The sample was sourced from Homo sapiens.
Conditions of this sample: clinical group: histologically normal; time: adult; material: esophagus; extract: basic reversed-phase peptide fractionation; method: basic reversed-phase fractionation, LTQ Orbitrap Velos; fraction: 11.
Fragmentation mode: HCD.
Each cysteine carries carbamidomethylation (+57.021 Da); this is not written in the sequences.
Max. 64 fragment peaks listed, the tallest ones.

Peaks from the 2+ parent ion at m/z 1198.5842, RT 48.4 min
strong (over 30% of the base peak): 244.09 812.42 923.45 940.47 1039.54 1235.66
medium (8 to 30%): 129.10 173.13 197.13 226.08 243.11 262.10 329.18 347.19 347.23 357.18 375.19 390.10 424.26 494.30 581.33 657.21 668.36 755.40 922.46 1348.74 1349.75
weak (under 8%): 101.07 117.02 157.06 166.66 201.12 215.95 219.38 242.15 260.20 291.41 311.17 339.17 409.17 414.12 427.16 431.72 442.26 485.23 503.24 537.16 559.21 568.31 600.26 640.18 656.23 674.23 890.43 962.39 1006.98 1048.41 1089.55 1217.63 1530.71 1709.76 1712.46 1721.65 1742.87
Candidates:
- SSSIQNSDNDLPVVQGSSSFSLK [very strong, 99%]
Modified residues: none
Chemical formula: C100H162N28O40
Mass error: +1.5 ppm
Bonds covered: 15 of 22
Measured neutral mass: 2395.154 Da
Order taken from the database: S7-D10, P12-V13, L22-K23
Peak labels: y2 at 260.20; y3 at 347.23; y4 at 494.30; y5 at 581.33; y6 at 668.36; y7 at 755.40; y8 at 812.42; y9 at 940.47; y10 at 1039.54; y12 at 1235.66; y13 at 1348.74; y17++ at 890.43; b3 at 262.10; b4 at 375.19; b5 at 503.24; b10 at 1048.41; y1-H2O at 129.10; y9-H2O at 922.46; y9-NH3 at 923.45; b2-H2O at 157.06; b3-H2O at 244.09; b4-H2O at 357.18; b5-H2O at 485.23; b6-NH3 at 600.26; a4 at 347.19; internal SI-CO at 173.13; internal PV at 197.13; internal SI at 201.12; internal IQ at 242.15; internal QN at 243.11; internal SIQ-H2O at 311.17; internal SIQ at 329.18; internal SSSF at 409.17; internal PVVQ at 424.26; internal PVVQGS at 568.31; imm. Q at 101.07; y13 13C at 1349.75